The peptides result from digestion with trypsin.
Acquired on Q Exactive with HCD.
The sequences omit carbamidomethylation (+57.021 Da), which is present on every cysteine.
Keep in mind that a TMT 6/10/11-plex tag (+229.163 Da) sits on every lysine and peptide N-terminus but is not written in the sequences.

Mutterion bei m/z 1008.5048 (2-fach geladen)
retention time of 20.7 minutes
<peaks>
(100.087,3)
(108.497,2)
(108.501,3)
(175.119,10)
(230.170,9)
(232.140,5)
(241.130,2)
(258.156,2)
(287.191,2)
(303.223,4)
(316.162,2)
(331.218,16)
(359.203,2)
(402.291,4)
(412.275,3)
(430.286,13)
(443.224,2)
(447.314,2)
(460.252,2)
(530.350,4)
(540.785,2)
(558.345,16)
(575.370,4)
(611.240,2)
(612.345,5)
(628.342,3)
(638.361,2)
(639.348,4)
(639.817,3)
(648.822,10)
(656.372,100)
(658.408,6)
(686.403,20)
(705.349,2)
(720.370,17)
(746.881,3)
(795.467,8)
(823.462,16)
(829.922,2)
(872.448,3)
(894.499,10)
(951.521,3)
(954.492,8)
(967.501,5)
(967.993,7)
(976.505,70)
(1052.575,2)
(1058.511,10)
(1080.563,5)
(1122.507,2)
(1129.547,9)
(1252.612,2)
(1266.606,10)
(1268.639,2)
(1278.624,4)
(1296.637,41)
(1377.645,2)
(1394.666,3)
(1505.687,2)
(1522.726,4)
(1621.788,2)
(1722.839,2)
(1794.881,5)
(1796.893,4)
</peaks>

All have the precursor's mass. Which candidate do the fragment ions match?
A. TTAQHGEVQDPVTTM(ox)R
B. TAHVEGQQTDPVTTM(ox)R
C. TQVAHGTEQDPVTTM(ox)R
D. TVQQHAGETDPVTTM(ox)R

D
Compare the matched b and y ions: 7 for A, 8 for B, 8 for C and 15 for D.

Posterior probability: 0.99
Fragment assignments: y_1 = 175.119; tag ion = 230.170; y_2-CH4SO = 258.156; a_1 = 303.223; b_1 = 331.218; y_3-CH4SO = 359.203; a_2 = 402.291; b_2-H2O = 412.275; b_2 = 430.286; y_4-CH4SO = 460.252; a_3 = 530.350; b_8^2 = 540.785; b_3 = 558.345; b_10-H2O^2 = 639.817; b_10^2 = 648.822; y_6-CH4SO = 656.372; a_4 = 658.408; b_4 = 686.403; y_6 = 720.370; b_12^2 = 746.881; a_5 = 795.467; b_5 = 823.462; y_8-CH4SO = 872.448; b_6 = 894.499; b_7 = 951.521; precursor-CH4SO^2 = 976.505; a_8 = 1052.575; y_10-CH4SO = 1058.511; b_8 = 1080.563; y_10 = 1122.507; y_11-CH4SO = 1129.547; y_12-CH4SO = 1266.606; a_10 = 1268.639; b_10-H2O = 1278.624; b_10 = 1296.637; y_13-CH4SO = 1394.666; y_14-CH4SO = 1522.726; y_15-CH4SO = 1621.788